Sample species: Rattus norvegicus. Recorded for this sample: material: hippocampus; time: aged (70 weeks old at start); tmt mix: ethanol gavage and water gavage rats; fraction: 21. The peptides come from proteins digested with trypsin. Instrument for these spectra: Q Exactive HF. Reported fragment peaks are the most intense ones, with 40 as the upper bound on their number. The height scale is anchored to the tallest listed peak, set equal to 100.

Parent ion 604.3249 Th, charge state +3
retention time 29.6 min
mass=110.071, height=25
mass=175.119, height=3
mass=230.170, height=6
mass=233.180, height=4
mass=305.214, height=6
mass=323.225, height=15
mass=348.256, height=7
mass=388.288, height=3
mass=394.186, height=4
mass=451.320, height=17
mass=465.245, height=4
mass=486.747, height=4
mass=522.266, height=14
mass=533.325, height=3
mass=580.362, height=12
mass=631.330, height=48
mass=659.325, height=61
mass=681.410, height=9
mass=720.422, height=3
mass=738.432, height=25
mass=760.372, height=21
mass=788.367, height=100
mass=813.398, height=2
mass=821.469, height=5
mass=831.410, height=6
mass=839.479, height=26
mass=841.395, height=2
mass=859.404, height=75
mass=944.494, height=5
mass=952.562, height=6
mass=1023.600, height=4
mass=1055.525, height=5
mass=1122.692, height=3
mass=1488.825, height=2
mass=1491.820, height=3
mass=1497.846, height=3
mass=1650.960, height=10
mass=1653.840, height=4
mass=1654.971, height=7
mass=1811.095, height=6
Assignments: {"451.32": "y1 +K[TMTpro]", "580.36": "y2 +E", "681.41": "y3 +T", "738.43": "y4 +G", "839.48": "y5 +T", "952.56": "y6 +L", "1023.60": "y7 +A", "465.25": "b1 +[TMTpro]-C[Carbamidomethyl]", "522.27": "b2 +G", "659.33": "b3 +H", "788.37": "b4 +E", "859.40": "b5 +A", "486.75": "b6++ +L", "720.42": "y4-H2O", "821.47": "y5-H2O", "841.40": "b5-H2O", "1055.53": "b7-H2O", "631.33": "a3", "760.37": "a4", "831.41": "a5", "110.07": "Imm-H", "305.21": "tag ion"}
Proposed sequence: [TMTpro]-C[Carbamidomethyl]GHEALTGTEK[TMTpro], 0.99
Modifications: a TMTpro tag on the N-terminus, carbamidomethylation on C1 and a TMTpro tag on K11 | Precursor mass error: -0.6 ppm | Backbone bonds with an ion: 10 of 10 | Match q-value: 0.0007 | Neutral mass: 1809.953 Da | Peptide ends: one end was not made by the enzyme | Residues the ladder does not order: none